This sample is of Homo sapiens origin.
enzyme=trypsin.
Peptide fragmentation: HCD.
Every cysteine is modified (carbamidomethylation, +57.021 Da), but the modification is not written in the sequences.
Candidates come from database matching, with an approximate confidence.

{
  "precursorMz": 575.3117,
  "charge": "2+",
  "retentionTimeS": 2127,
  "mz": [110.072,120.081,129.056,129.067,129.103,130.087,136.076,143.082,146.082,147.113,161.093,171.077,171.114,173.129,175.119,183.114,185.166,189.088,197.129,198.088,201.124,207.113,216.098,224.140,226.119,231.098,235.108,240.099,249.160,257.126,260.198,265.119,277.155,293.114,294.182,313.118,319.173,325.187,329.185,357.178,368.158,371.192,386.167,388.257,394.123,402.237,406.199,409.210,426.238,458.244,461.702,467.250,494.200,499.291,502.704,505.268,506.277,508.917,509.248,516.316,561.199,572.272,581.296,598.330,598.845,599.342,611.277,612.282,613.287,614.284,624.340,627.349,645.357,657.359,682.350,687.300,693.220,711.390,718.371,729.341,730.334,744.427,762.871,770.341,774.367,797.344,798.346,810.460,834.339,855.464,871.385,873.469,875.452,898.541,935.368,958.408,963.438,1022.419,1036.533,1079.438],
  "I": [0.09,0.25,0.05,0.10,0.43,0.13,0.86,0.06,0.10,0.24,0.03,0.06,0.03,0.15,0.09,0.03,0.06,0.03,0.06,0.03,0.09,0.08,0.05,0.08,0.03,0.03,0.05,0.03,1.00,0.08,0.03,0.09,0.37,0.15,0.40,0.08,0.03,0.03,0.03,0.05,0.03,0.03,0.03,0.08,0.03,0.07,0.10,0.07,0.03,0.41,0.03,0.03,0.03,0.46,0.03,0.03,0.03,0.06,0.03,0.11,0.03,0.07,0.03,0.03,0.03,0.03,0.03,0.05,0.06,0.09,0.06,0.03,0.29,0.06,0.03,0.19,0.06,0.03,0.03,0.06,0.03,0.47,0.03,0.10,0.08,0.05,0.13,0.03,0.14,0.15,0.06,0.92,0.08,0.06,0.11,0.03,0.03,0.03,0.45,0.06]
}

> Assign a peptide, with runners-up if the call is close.
IYEVEQQIK (99%)

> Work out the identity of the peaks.
129.103	y1-H2O+
130.087	y1-NH3+
136.076	Imm-Y
147.113	y1+
249.160	a2+
257.126	int QQ
260.198	y2+
265.119	int YE-CO
277.155	b2+
293.114	int YE
357.178	int VEQ
368.158	int EQQ-H2O
386.167	int EQQ
388.257	y3+
406.199	b3+
499.291	y4-NH3+
505.268	b4+
516.316	y4+
627.349	y5-H2O+
645.357	y5+
744.427	y6+
855.464	y7-H2O+
873.469	y7+
1036.533	y8+

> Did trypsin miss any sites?
No, none.

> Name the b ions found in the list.
b2, b3 and b4.